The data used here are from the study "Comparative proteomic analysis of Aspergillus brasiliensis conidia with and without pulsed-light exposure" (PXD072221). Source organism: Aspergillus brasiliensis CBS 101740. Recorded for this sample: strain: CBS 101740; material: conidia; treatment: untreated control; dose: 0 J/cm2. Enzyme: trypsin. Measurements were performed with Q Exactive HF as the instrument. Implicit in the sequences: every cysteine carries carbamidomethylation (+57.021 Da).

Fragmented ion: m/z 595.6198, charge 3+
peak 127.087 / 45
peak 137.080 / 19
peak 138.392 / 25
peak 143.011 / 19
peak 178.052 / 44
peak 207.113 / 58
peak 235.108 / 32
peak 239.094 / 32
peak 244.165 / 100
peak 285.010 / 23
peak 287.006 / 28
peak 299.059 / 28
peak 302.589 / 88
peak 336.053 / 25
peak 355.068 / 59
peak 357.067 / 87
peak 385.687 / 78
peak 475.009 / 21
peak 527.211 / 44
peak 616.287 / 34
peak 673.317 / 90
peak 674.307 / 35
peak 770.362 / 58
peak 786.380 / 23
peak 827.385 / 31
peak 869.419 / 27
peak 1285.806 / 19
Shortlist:
#1 SFVSHDLTAGPGGEGEPK (confidence 90%)
Elemental formula: C77H117N21O28
Precursor error: -0.1 ppm
Bond coverage: 7 of 17
Protein: Eukaryotic translation initiation factor 3 subunit B (PRT1, A0A1L9UT52)
Protein positions: 287-304
Stretches of unproven order: S1-F2, V3-L7, T8-A9, G13-E16, P17-K18
Fragment matches: 244.165 is y2, 616.287 is y6, 673.317 is y7, 770.362 is y8, 385.687 is y8^2, 827.385 is y9, 235.108 is b2, 786.380 is b7, 674.307 is y14-NH3^2, 869.419 is b8-H2O, 207.113 is a2, 527.211 is internal PGGEGE